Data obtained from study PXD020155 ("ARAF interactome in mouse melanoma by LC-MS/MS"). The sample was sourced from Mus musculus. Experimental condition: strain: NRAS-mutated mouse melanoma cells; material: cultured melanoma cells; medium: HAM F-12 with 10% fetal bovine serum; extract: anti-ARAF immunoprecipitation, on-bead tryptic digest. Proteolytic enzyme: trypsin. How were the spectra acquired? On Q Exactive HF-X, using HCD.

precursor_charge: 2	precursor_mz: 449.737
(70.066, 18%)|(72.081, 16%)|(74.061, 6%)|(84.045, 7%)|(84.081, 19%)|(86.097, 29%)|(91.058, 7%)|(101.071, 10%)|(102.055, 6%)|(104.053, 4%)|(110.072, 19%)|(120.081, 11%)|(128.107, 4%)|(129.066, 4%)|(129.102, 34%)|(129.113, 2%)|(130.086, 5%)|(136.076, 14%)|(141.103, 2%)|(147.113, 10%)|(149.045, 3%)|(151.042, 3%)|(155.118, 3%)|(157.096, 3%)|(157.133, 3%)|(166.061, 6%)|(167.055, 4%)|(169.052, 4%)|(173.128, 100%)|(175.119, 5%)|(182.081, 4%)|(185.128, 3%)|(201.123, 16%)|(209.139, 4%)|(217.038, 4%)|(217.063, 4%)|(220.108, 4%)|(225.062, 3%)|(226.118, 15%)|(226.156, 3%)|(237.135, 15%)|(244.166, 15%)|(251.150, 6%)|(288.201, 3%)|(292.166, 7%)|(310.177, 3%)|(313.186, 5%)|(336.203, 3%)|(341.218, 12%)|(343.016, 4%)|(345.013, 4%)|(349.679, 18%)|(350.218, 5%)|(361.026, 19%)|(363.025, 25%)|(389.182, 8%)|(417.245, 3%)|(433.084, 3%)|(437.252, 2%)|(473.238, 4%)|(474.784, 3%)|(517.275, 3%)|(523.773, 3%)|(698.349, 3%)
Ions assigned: 70.066 [imm P], 72.081 [imm V], 74.061 [a1], 84.045 [imm Q-NH3], 84.081 [imm K-NH3], 101.071 [imm Q], 136.076 [imm Y], 173.128 [a2], 182.081 [y1], 201.123 [b2], 292.166 [y2-H2O], 310.177 [y2], 349.679 [y5^2+], 389.182 [int(PQY)], 473.238 [y3], 517.275 [int(PQYK)], 698.349 [y5]
Proposed sequence: TVPQYKY (very low)